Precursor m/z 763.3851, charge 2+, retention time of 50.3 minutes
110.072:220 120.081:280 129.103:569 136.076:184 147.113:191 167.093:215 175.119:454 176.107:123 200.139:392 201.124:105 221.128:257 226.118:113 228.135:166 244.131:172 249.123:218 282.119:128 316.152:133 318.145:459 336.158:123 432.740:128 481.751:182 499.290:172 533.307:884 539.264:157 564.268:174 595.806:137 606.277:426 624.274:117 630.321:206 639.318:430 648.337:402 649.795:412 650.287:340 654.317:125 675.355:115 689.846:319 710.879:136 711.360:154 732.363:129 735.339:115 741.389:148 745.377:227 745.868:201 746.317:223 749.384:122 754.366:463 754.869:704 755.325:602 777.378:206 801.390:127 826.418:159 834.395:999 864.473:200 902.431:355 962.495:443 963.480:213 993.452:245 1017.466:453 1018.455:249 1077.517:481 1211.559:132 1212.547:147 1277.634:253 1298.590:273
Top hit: FTSLDKGEN(deam)GTLSR
Posterior probability: 0.99
Precursor error: +8.9 ppm
Bonds covered: 10 of 13
From protein: Calcineurin B homologous protein 1 (CHP1, Q99653)
Neutral mass: 1524.756 Da
Explained peaks:
  175.119 y1+
  533.307 y5+
  648.337 y6+
  777.378 y7+
  834.395 y8+
  962.495 y9+
  481.751 y9++
  1077.517 y10+
  539.264 y10++
  595.806 y11++
  1277.634 y12+
  639.318 y12++
  689.846 y13++
  249.123 b2+
  336.158 b3+
  564.268 b5+
  749.384 b7+
  993.452 b9+
  630.321 y6-H2O+
  318.145 b3-H2O+
  732.363 b7-NH3+
  221.128 a2+
  754.366 precursor-H2O++
  754.869 precursor-NH3++
  201.124 internal SL
  244.131 internal DK
  316.152 internal SLD
  120.081 imm(F)

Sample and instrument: The sample under study is from Homo sapiens. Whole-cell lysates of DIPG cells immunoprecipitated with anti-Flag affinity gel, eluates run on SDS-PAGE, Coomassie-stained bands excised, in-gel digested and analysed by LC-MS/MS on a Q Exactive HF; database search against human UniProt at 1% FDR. Experimental condition: material: anti-Flag immunoprecipitate from whole-cell lysate; extract: Flag affinity pull-down, SDS-PAGE gel bands. enzyme=trypsin. The instrument in this experiment was Q Exactive HF; ions were fragmented by HCD.